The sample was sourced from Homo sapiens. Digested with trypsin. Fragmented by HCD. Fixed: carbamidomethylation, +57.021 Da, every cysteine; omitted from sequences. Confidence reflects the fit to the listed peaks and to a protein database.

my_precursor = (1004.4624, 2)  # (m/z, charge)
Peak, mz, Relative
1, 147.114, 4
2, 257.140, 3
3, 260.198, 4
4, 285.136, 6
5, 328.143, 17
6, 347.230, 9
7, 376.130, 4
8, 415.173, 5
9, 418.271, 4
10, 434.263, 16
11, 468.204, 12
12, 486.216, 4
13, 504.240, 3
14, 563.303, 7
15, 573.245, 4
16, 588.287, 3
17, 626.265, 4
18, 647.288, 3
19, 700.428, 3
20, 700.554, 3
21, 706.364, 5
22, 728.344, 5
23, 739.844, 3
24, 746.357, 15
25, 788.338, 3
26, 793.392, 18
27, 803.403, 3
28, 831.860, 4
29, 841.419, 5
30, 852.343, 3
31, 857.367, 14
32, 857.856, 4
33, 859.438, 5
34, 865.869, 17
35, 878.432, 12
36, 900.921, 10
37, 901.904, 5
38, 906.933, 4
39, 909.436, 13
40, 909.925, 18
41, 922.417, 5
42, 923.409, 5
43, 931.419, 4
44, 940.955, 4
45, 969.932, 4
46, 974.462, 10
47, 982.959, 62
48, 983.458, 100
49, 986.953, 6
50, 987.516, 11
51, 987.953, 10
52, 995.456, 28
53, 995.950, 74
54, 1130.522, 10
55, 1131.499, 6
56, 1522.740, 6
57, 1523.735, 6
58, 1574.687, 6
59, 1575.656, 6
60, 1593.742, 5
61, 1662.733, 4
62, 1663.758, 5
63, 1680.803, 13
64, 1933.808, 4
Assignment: [Carbamyl]-FHSASASRNEGGNSESSLK
Chance of being right: 99%
Not ruled out: none in contention
Chemical formula: C80H126N28O33; Monoisotopic mass: 2006.9042 Da; Intensity explained: 62%; Bonds covered: 12 of 18; Species: Homo sapiens; Precursor neutral mass: 2006.910 Da
Peaks accounted for: b9-H2O at 983.458 | precursor-NH3^2 at 995.950 | precursor-H2O^2 at 995.456 | b2 at 328.143 | b17-H2O^2 at 865.869 | y4 at 434.263 | y7-H2O at 746.357 | y17 at 1680.803 | y18^2 at 909.436 | y9 at 878.432 | b4-H2O at 468.204 | y18-NH3^2 at 900.921 | b10 at 1130.522 | y3 at 347.230 | y5 at 563.303 | y15 M+1 at 1523.735 | b15 at 1574.687 | y15 at 1522.740 | b3 at 415.173 | y17-NH3 at 1663.758 | y16 at 1593.742 | b18-H2O^2 at 922.417 | y1 at 147.114 | y2 at 260.198 | b4 at 486.216 | b18^2 at 931.419 | b6-H2O at 626.265 | b5 at 573.245 | y8-H2O at 803.403 | y10^2 at 504.240